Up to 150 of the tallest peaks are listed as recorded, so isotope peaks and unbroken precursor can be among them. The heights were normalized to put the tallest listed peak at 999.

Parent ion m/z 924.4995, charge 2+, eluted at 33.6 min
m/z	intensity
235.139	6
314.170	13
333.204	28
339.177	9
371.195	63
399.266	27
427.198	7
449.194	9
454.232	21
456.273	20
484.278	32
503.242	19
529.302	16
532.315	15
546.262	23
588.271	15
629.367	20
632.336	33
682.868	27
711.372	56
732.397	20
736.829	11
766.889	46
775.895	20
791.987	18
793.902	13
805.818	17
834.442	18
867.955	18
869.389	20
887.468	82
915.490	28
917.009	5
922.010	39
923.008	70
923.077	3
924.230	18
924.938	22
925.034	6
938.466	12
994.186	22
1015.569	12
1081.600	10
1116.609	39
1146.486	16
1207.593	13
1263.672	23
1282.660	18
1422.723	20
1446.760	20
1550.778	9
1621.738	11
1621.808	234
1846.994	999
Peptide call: LIAEGTFTKEEVQQVR
Chance of being right: 99%
Alternative assignments: none in contention
Mods: none | Precursor error: +3.0 ppm | Protein match: 2-oxoglutarate dehydrogenase, mitochondrial (CHLRE_12g537200v5, A0A2K3D581) | Protein positions: 541-556 | Organism: Chlamydomonas reinhardtii | Precursor neutral mass: 1846.984 Da | Residues whose order the peaks leave open: V12-Q13, Q14-R16
Identified fragments: 629.37 y5, 887.47 y7, 1015.57 y8, 1116.61 y9, 1263.67 y10, 632.34 y10²⁺, 682.87 y11²⁺, 711.37 y12²⁺, 1550.78 y13, 775.90 y13²⁺, 1621.81 y14, 867.96 y15²⁺, 484.28 b5, 732.40 b7, 1446.76 b13, 766.89 y13-H2O²⁺, 915.49 precursor-H2O²⁺, 314.17 internal-IAE, 371.20 internal-IAEG

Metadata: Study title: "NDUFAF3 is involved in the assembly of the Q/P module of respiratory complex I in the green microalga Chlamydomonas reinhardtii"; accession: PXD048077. Species of origin: Chlamydomonas reinhardtii. The sample: material: purified mitochondria; extract: immunoprecipitation eluate. Proteins were cut into peptides with trypsin. MS used: Q Exactive.